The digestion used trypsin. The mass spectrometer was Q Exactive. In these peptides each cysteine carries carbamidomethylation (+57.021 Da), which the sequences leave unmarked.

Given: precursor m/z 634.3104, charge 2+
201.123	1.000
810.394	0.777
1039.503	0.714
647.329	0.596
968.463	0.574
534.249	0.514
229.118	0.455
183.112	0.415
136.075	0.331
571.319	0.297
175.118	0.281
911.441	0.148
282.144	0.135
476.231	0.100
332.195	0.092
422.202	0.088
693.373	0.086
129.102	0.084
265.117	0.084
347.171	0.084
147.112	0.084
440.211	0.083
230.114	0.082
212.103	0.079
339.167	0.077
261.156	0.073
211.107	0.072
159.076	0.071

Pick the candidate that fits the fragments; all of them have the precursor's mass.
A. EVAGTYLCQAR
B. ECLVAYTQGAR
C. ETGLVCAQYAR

Answer: A

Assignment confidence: 99%
Interpreted peaks:
175.118,y1+
534.249,y4+
647.329,y5+
810.394,y6+
911.441,y7+
968.463,y8+
1039.503,y9+
229.118,b2+
211.107,b2-H2O+
282.144,b3-H2O+
339.167,b4-H2O+
440.211,b5-H2O+
201.123,a2+
159.076,internal GT
212.103,internal AGT-H2O
230.114,internal AGT
265.117,internal TY
136.075,imm Y